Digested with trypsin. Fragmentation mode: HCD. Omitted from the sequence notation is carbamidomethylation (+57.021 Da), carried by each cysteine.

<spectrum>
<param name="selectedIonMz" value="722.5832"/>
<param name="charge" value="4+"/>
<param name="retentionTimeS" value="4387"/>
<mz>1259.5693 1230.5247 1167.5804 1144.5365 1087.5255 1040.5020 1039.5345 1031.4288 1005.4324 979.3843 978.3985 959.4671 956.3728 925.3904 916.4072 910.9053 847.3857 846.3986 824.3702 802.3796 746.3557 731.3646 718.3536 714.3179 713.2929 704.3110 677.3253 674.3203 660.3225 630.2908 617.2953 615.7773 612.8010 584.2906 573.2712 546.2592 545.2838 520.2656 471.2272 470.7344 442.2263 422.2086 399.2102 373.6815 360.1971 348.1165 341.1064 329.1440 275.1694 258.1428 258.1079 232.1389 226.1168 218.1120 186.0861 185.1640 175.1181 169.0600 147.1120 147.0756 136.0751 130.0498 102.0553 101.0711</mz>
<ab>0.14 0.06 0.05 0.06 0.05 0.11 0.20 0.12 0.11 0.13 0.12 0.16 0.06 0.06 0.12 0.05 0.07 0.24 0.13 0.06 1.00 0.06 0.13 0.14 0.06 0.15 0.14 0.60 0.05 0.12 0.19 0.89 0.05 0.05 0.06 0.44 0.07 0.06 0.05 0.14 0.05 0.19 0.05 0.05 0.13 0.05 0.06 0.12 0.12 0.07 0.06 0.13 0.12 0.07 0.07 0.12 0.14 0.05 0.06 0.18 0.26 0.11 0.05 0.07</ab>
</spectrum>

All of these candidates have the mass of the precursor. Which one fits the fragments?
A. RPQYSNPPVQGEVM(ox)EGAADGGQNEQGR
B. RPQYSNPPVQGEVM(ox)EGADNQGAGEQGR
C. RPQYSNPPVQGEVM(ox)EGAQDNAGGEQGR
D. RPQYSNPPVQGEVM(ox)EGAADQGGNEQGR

B. The b and y ion matches total 14 for A, 19 for B, 16 for C and 14 for D.

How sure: almost certain
Interpreted peaks: 746.3557 -> b_6; 674.3203 -> y_7; 546.2592 -> y_5; 136.0751 -> Y immonium; 1039.5345 -> b_9; 617.2953 -> y_6; 422.2086 -> b_7^2+; 470.7344 -> b_8^2+; 677.3253 -> b_12^2+; 175.1181 -> y_1; 232.1389 -> y_2; 360.1971 -> y_3; 718.3536 -> b_13-NH3^2+; 329.1440 -> y_7-NH3^2+; 226.1168 -> int(PQ); 1031.4288 -> y_10; 916.4072 -> y_9; 101.0711 -> Q immonium; 186.0861 -> int(QG); 545.2838 -> b_4; 802.3796 -> y_8; 258.1079 -> int(EQ); 520.2656 -> b_9^2+; 584.2906 -> b_10^2+; 612.8010 -> b_11^2+; 1167.5804 -> b_10; 471.2272 -> y_4-H2O; 373.6815 -> b_6^2+; 102.0553 -> E immonium